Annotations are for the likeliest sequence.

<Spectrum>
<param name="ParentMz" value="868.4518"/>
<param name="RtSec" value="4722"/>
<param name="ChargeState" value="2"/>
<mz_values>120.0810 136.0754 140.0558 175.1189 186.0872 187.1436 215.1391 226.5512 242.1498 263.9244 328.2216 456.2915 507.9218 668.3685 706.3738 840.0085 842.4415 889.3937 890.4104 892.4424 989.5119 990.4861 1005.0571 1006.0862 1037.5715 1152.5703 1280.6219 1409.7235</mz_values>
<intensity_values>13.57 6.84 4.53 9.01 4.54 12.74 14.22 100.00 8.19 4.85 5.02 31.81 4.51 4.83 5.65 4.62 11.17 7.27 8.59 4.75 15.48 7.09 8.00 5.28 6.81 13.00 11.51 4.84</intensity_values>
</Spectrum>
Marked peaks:
mz,ion
175.1189,y(1) +R
456.2915,y(4) +PAL
668.3685,y(6) +PD
842.4415,y(8) +SS
989.5119,y(9) +F
1152.5703,y(10) +Y
215.1391,b(2) +TL
328.2216,b(3) +I
1280.6219,b(11)
187.1436,a(2)
242.1498,int(IQ)
120.0810,imm F
136.0754,imm Y
Call: TLIQQYFSSPDPALR
Est. probability: 99%
Modifications: none | Monoisotopic mass: 1734.8941 Da | Precursor error: -2.9 ppm | Matched intensity: 46% | Cleavages seen: 8 of 14 | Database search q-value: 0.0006 | Protein: Importin N-terminal domain-containing protein (FOMPIDRAFT_154393, S8FSV2) | Neutral mass: 1734.889 Da | Stretches of unproven order: T1-L2, P10-D11, P12-L14

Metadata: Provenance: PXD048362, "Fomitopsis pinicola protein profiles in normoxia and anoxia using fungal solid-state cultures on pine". Biological source: Fomitopsis pinicola. Proteins were digested with trypsin. The spectra were recorded on Orbitrap Exploris 480.